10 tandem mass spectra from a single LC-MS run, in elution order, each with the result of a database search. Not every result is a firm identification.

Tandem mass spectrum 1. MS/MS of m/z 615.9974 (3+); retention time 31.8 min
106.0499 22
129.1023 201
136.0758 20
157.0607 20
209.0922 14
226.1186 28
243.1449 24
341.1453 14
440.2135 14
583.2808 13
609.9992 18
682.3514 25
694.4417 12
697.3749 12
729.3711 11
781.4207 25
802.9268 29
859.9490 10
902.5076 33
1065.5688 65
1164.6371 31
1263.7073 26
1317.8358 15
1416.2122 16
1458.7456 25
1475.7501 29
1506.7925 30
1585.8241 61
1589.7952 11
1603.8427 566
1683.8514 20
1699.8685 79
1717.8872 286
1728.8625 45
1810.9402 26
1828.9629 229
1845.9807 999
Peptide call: KNPNEVVYNELRKDK
Est. probability: 99%
Peaks accounted for: y1-H2O at 129.10, Imm-Y at 136.08, b2-NH3 at 226.12, b2 at 243.14, PNE internal at 341.15, PNEV internal at 440.21, b5 at 583.28, p-H2O+++ at 610.00, b6 at 682.35, b7 at 781.42, y7 at 902.51, y8 at 1065.57, y9 at 1164.64, y10 at 1263.71, y12 at 1506.79, y13-H2O at 1585.82, y13 at 1603.84, b14 at 1699.87, y14 at 1717.89, p at 1845.98

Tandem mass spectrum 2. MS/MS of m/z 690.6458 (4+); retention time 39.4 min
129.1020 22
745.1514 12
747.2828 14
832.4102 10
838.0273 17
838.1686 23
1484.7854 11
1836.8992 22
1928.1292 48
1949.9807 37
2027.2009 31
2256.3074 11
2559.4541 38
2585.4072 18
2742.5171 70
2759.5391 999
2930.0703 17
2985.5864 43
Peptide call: AEPRKSRRKLMVIFSKVDLNTDR
Est. probability: 60%
Peaks accounted for: y7 at 832.41, b16 at 1928.13, b17 at 2027.20, y21 at 2559.45, b22 at 2585.41, p at 2759.54

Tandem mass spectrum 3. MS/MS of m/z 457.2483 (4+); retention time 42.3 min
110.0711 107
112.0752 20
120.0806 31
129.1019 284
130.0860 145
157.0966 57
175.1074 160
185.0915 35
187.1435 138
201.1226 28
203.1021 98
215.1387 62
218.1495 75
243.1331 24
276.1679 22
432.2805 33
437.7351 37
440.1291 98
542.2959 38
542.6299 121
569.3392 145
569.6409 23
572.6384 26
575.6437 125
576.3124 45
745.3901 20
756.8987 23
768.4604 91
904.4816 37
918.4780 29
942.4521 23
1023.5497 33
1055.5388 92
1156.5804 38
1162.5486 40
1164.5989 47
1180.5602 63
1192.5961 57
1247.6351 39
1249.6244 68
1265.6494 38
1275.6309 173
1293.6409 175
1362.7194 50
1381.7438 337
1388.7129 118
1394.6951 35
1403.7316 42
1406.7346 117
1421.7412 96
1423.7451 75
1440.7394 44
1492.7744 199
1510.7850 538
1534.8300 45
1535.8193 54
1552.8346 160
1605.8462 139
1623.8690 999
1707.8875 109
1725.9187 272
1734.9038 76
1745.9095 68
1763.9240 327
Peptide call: TTLEFRVWSHHTIKA
Est. probability: 99%
Peaks accounted for: Imm-H at 110.07, Imm-F at 120.08, a2 at 175.11, b2-H2O at 185.09, TL-CO internal at 187.14, y2-NH3 at 201.12, b2 at 203.10, TL internal at 215.14, y2 at 218.15, LE internal at 243.13, y5-H2O++ at 276.17, y4 at 432.28, y5 at 569.34, y14+++ at 575.64, y11 at 1381.74, b11 at 1394.70, y12-H2O at 1492.77, y12 at 1510.79, y13 at 1623.87, y14-NH3 at 1707.89

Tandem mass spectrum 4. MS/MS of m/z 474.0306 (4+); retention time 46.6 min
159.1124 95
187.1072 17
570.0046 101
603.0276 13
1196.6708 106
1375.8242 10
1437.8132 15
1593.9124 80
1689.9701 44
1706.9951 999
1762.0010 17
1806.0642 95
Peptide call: SVLRIQPLRVQRDEAI
Est. probability: 90%
Peaks accounted for: a2 at 159.11, b2 at 187.11, y10 at 1196.67, y12 at 1437.81, y13 at 1593.91, y14-NH3 at 1689.97, y14 at 1707.00, b15 at 1762.00, y15 at 1806.06

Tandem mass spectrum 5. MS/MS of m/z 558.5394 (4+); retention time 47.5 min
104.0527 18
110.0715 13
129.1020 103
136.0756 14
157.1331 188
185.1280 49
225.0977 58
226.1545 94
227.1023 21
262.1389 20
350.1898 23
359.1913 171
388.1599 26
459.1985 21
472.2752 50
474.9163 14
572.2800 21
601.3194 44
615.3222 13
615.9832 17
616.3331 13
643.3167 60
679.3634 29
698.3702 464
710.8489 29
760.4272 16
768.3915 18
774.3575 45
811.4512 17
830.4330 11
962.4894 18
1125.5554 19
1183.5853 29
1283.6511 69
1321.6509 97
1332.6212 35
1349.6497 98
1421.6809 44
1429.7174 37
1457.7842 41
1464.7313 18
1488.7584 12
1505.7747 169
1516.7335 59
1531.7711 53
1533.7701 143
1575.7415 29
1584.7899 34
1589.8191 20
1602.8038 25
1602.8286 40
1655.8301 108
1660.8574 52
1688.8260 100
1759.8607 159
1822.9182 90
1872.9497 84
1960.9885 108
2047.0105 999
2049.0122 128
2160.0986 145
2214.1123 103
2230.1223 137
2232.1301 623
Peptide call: AISHYAMMKKMQLPELPKD
Est. probability: 99%
Peaks accounted for: Imm-M at 104.05, Imm-H at 110.07, Imm-Y at 136.08, a2 at 157.13, b2 at 185.13, SH internal at 225.10, PK internal at 226.15, PE internal at 227.10, y2 at 262.14, y3 at 359.19, SHY internal at 388.16, SHYA internal at 459.20, y4 at 472.28, b5 at 572.28, y5 at 601.32, a6 at 615.32, b6 at 643.32, y6 at 698.37, b12++ at 710.85, b7 at 774.36, y7 at 811.45, y14++ at 830.43, y12 at 1457.78, a13 at 1505.77, b13-NH3 at 1516.73, b13 at 1533.77, b15 at 1759.86, y15 at 1822.92, b16 at 1872.95, y17 at 2047.01, y18 at 2160.10

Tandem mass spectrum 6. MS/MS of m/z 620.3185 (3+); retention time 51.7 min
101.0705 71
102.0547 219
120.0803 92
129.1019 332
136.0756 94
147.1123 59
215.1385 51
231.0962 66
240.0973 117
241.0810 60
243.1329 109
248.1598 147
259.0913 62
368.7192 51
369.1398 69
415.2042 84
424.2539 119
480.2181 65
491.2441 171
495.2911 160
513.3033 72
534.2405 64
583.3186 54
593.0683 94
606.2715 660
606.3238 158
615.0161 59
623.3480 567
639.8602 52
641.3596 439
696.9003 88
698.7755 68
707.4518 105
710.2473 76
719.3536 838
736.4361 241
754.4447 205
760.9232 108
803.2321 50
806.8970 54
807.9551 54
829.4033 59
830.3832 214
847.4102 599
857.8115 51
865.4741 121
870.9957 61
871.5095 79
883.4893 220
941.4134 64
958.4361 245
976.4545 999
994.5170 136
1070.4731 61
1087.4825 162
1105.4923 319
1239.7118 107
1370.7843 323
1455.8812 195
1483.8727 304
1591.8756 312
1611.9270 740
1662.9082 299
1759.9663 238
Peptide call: EAKIAQLEEQLDNETK
Est. probability: 99%
Peaks accounted for: Imm-Q at 101.07, a1 at 102.05, y1-H2O at 129.10, y1 at 147.11, LE-CO internal at 215.14, ET internal at 231.10, EE-H2O internal at 241.08, LE internal at 243.13, y2 at 248.16, EE internal at 259.09, b7-H2O++ at 368.72, y7-H2O++ at 415.20, b4-H2O at 424.25, y8-NH3++ at 480.22, y4 at 491.24, b5-H2O at 495.29, b5 at 513.30, y5 at 606.27, b6-H2O at 623.35, b6 at 641.36, y6 at 719.35, b7-H2O at 736.44, b7 at 754.44, y7-H2O at 829.40, y7-NH3 at 830.38, y7 at 847.41, b8-H2O at 865.47, b8 at 883.49, y8-H2O at 958.44, y8 at 976.45, b9-H2O at 994.52, y9-H2O at 1087.48, y9 at 1105.49

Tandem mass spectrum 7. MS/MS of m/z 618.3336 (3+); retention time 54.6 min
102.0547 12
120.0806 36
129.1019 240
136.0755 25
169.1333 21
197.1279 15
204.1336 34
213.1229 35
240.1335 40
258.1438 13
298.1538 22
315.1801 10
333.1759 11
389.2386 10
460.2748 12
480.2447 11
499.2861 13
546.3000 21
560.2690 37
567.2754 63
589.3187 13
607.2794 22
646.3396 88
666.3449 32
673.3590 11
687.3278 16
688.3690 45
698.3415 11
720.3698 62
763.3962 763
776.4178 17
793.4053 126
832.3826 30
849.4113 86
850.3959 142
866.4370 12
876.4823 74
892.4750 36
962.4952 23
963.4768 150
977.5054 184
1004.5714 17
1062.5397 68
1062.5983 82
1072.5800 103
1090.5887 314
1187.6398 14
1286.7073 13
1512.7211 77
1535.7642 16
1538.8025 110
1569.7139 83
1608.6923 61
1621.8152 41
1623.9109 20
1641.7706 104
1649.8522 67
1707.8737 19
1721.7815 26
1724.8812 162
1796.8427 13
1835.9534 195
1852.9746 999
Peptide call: KWYEIEKIPVSFEKG
Est. probability: 99%
Peaks accounted for: Imm-E at 102.05, Imm-F at 120.08, Imm-Y at 136.08, PV-CO internal at 169.13, PV internal at 197.13, y2 at 204.13, EK-H2O internal at 240.13, EK internal at 258.14, b2-NH3 at 298.15, b2 at 315.18, y3 at 333.18, y4 at 480.24, PVSFE internal at 560.27, y5 at 567.28, b4 at 607.28, y6 at 666.34, y12++ at 688.37, b5 at 720.37, y7 at 763.40, b6-NH3 at 832.38, b6 at 849.41, y8 at 876.48, b7 at 977.51, y9 at 1004.57, a8 at 1062.60, b8-H2O at 1072.58, b8 at 1090.59, b9 at 1187.64, b10 at 1286.71, y13 at 1538.80, b13 at 1649.85, y14 at 1724.88, p at 1852.97
Probable second peptide in the scan: KSPASDTYIVFGEAKIE (3+), giving y3 at 389.24, y4 at 460.27, y5 at 589.32, y6 at 646.34, b7 at 687.33, y7 at 793.41, b8 at 850.40, y8 at 892.48, b9 at 963.48, b10 at 1062.54

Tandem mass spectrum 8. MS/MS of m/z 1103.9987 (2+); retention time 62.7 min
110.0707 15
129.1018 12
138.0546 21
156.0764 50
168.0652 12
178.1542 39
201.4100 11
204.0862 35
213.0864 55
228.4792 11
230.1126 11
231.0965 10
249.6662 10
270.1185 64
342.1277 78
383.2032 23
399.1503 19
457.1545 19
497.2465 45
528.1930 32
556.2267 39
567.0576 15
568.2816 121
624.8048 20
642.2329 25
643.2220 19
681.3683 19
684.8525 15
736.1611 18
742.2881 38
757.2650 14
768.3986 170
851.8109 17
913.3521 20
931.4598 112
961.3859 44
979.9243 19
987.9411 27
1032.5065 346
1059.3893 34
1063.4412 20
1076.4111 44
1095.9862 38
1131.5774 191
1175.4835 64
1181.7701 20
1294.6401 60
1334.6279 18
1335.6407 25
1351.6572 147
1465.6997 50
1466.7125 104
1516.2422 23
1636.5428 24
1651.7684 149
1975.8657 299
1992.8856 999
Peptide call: VDPDEGENGYVTYSIANLNH
Est. probability: 99%
Peaks accounted for: Imm-H at 110.07, y1 at 156.08, DP internal at 213.09, y2 at 270.12, PDE internal at 342.13, y3 at 383.20, PDEG internal at 399.15, DPDE internal at 457.15, y4 at 497.25, PDEGE internal at 528.19, b5 at 556.23, y5 at 568.28, PDEGEN internal at 642.23, y6 at 681.37, b7 at 742.29, y7 at 768.40, b9 at 913.35, y8 at 931.46, y18-H2O++ at 987.94, y9 at 1032.51, b10-NH3 at 1059.39, b10 at 1076.41, y10 at 1131.58, b11 at 1175.48, y11 at 1294.64, y12-NH3 at 1334.63, y12-NH3 iso1 at 1335.64, y12 at 1351.66, y13 at 1465.70, y15 at 1651.77, y18-NH3 at 1975.87, y18 at 1992.89

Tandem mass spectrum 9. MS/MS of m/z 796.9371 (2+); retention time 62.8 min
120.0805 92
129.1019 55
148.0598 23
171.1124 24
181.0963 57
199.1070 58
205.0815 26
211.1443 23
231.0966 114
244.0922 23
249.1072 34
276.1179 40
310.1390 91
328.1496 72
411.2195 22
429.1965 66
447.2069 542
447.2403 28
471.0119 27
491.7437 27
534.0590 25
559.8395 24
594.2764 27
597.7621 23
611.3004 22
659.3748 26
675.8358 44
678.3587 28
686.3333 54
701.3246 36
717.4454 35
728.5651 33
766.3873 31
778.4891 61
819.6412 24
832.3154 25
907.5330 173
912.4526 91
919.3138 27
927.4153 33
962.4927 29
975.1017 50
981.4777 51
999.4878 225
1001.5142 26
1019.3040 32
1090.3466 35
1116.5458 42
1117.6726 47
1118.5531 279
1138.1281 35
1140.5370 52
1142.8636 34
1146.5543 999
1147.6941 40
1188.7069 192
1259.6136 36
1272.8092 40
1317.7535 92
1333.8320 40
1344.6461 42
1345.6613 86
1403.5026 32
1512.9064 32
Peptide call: AGPAVRLIEPLAEAGE
Est. probability: 90%
Peaks accounted for: y1 at 148.06, y2 at 205.08, y3 at 276.12, b13++ at 659.37, y7 at 686.33, b8 at 778.49, b9 at 907.53, b11 at 1117.67, b12 at 1188.71, b13 at 1317.75
Probable second peptide in the scan: SYRSLASFSFPTET (2+), giving y2 at 249.11, y4 at 447.21, y5 at 594.28, b6 at 678.36, b8 at 912.45, b9 at 999.49, b10 at 1146.55, b12 at 1344.65

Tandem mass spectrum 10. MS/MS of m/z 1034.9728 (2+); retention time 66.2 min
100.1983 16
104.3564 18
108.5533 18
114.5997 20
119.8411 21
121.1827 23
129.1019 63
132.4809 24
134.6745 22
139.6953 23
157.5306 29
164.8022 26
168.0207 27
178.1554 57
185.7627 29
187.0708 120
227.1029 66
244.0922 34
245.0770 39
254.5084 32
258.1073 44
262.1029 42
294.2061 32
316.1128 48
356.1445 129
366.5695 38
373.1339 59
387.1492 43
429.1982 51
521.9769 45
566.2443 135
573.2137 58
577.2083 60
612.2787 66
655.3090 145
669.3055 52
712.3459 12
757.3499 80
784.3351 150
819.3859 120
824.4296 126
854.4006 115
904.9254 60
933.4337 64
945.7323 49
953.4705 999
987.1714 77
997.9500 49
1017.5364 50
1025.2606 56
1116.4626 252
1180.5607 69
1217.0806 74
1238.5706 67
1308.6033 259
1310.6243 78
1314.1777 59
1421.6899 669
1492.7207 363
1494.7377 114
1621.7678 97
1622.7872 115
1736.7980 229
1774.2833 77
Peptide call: VPHYDVLEPEELAEDAGEG
Est. probability: 99%
Peaks accounted for: y2-H2O at 187.07, EP internal at 227.10, y3-H2O at 244.09, ED internal at 245.08, AGE internal at 258.11, y3 at 262.10, AED internal at 316.11, EPE internal at 356.14, EDAG internal at 373.13, AEDA internal at 387.15, LAED internal at 429.20, y6 at 577.21, b5 at 612.28, PEELAE internal at 669.31, b7 at 824.43, b8 at 953.47, y11 at 1116.46, b11 at 1308.60, b12 at 1421.69, b13 at 1492.72, b14 at 1621.77, b15 at 1736.80

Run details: Organism: Bos taurus. Cell lysis, BoLA-I depletion then BoLA-DR immunoaffinity capture (ILA-21), acid elution, RP-HPLC fractionation with odd/even pooling; nanoLC-MS/MS on PepMap C18, HCD top20 on Orbitrap Fusion Lumos or Q Exactive HF-X. No protease digestion was performed before the peptides were measured.